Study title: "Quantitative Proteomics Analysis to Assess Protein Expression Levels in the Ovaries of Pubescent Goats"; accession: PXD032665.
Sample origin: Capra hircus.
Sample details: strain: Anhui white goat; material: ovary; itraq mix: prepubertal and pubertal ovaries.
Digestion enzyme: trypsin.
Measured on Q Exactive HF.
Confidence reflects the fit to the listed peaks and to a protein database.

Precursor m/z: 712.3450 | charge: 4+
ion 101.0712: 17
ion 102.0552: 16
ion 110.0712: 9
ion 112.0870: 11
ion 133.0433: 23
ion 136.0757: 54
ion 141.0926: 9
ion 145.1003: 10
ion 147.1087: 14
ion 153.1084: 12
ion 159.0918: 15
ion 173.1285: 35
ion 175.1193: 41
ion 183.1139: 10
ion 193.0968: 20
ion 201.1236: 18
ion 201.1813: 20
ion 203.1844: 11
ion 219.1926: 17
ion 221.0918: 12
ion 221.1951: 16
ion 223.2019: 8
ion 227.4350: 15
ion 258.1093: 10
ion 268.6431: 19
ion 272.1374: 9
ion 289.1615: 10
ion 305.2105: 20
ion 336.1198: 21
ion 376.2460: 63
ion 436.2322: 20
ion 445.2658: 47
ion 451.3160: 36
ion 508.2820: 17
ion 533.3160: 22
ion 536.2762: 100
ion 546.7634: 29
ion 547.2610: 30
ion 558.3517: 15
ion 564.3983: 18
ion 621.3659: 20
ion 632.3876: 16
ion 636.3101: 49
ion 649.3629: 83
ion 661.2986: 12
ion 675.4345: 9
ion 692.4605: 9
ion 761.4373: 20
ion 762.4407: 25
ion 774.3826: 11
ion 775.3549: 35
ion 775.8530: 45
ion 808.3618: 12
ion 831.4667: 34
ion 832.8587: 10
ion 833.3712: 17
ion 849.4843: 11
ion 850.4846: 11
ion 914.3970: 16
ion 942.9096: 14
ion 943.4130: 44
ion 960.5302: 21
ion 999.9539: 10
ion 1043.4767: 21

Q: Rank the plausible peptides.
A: [iTRAQ8plex]-AC[Carbamidomethyl]LISLGYDVENDRQGDAEFNR, firm, 99%

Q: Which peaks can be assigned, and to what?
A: 175.1193: y1+, 289.1615: y2+, 436.2322: y3+, 636.3101: y5+, 808.3618: y7+, 546.7634: y9++, 661.2986: y11++, 775.3549: y13++, 832.8587: y14++, 914.3970: y15++, 942.9096: y16++, 376.2460: b1+, 536.2762: b2+, 649.3629: b3+, 762.4407: b4+, 849.4843: b5+, 272.1374: y2-NH3+, 547.2610: y4-H2O+, 831.4667: b5-H2O+, 508.2820: a2+, 621.3659: a3+, 173.1285: int IS-CO, 183.1139: int IS-H2O, 193.0968: int GY-CO, 201.1236: int IS, 221.0918: int GY, 336.1198: int GYD, 101.0712: immonium Q, 102.0552: immonium E, 112.0870: immonium R-NH3, 133.0433: immonium C(cam), 136.0757: immonium Y, 305.2105: whole tag, 775.8530: y13++ iso1, 850.4846: b5+ iso1

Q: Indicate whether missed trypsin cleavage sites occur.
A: 1 (after R14).